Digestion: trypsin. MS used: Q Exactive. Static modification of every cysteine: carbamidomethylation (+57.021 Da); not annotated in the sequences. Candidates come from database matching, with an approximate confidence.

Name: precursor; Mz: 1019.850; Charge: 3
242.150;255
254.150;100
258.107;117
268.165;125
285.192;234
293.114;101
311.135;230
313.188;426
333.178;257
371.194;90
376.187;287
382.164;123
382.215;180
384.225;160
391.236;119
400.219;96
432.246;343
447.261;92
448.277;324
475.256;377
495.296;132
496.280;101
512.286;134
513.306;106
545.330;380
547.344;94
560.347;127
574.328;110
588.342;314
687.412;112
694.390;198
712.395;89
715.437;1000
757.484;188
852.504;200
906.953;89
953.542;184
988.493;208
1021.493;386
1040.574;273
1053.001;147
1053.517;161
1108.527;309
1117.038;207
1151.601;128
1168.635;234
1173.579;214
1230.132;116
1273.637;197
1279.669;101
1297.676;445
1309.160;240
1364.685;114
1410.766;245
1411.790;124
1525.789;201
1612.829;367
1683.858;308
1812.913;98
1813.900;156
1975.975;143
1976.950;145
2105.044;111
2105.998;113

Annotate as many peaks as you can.
internal LQ 242.150; internal QE 258.107; internal PAV 268.165; a4 285.192; internal EY 293.114; b4 313.188; internal IQE 371.194; internal AALQ 384.225; internal LQAS 400.219; y4 448.277; b6 512.286; y5 547.344; b8-H2O 694.390; b8 712.395; y7 715.437; y8 852.504; y17++ 906.953; b10 953.542; y18++ 988.493; y10 1040.574; y19++ 1053.001; y20-NH3++ 1108.527; y20++ 1117.038; y11-NH3 1151.601; y11 1168.635; y21++ 1173.579; y22++ 1230.132; y23++ 1273.637; y12-H2O 1279.669; y12 1297.676; y24++ 1309.160; y25-NH3++ 1364.685; y13 1410.766; y14 1525.789; y15 1612.829; y16 1683.858; y17 1812.913; y18 1975.975

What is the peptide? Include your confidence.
{"GAALQASLIQEYEASDIEQSTHPAVTTVK": "98%"}

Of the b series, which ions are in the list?
b4, b6, b8 and b10.

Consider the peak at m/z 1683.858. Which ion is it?
m/z: 1683.858 | Ion: y16 | Description: the last 16 residues (ASDIEQSTHPAVTTVK), charge 1+